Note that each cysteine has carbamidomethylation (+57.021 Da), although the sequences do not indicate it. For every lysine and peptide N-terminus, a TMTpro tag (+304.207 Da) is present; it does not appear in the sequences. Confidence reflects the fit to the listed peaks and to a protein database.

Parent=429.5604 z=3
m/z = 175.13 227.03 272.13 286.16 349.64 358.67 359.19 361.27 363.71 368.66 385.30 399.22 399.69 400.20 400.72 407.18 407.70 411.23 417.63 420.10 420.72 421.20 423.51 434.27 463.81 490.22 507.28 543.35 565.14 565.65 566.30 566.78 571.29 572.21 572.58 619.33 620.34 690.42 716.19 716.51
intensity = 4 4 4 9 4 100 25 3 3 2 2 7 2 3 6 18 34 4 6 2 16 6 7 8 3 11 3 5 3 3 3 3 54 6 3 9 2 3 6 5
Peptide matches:
1) EHPEESVR [0.99]
Molecular formula: C48[13C]7H88N14[15N]2O19
Error: +0.5 ppm
Matched intensity: 57%
Bond coverage: 7 of 7
Stretches of unproven order: none
Matched peaks: y1 at 175.13; b2²⁺ at 286.16; y6²⁺ at 358.67; y3 at 361.27; b4²⁺ at 399.22; b1 at 434.27; b5²⁺ at 463.81; y4 at 490.22; b6²⁺ at 507.28; a2 at 543.35; b2 at 571.29; b2 isotope at 572.21; y5 at 619.33; y5 isotope at 620.34; y6 at 716.51

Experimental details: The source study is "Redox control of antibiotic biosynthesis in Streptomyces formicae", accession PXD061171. The sample analysed here came from Streptomyces formicae. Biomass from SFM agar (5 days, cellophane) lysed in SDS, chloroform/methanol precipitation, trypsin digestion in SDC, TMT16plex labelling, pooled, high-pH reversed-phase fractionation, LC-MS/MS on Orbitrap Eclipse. Recorded for this sample: material: whole-cell biomass; medium: SFM agar; time: 5 days growth. Proteolysis was carried out with trypsin. MS2 spectra: CID, acquired on Orbitrap Eclipse. Low-resolution MS/MS; allow 0.5 m/z on fragment masses.